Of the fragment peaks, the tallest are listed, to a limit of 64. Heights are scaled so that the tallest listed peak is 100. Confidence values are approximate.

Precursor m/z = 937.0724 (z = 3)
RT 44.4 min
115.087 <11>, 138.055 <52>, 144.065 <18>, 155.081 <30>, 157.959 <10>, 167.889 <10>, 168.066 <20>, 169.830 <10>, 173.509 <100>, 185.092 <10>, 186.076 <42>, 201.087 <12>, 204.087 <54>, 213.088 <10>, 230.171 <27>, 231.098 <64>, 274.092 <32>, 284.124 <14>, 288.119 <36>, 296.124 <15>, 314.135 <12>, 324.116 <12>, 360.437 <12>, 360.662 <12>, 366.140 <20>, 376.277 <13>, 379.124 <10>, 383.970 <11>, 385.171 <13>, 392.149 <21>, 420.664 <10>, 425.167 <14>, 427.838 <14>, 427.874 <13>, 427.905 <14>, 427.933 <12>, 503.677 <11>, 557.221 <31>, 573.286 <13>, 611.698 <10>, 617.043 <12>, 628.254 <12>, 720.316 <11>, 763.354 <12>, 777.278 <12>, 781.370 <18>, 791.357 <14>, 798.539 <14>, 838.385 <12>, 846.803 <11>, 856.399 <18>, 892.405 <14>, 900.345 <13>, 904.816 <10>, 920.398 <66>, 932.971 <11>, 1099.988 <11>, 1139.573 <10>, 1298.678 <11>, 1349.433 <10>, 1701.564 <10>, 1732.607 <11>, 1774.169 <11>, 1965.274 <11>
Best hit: (tmt)-GGGGDM(ox)AEPSEAGDAPPDDGPPGELGPD (0.90)
Modifications: a TMT 6/10/11-plex tag on the N-terminus and oxidation on M6
Mass error: +2.9 ppm
Intensity explained: 34%
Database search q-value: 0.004
Species: Homo sapiens
Neutral mass: 2808.195 Da
Cleavage: one end was not made by the enzyme
Order not fixed by the main ion series: G1-D5, P9-D19, P21-L25, P27-D28
Annotated peaks:
  920.398 b8
  231.098 y2
  288.119 y3
  557.221 internal PSEAGD
  230.171 intact tag
  781.370 y8
  856.399 b8-CH4SO
  296.124 internal EPS-H2O
  425.167 internal PPDD
  284.124 internal DAP
  791.357 b7
  892.405 a8
  573.286 b5
  385.171 internal AEPS
  838.385 y9
  314.135 internal EPS
  763.354 y8-H2O
  720.316 b6
  213.088 y2-H2O

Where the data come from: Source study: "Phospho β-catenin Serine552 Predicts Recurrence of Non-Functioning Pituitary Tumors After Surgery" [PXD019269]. The sample comes from Homo sapiens. Conditions of this sample: material: pituitary tumour tissue; clinical group: non-functioning pituitary tumour; extract: TiO2 phosphopeptide enrichment; tmt channels: non-invasive/non-recurrent (126), invasive (127, 129), recurrent (130); fraction: bRPLC fraction 8. Digestion enzyme: trypsin. Spectra were acquired by HCD fragmentation; the instrument was LTQ Orbitrap.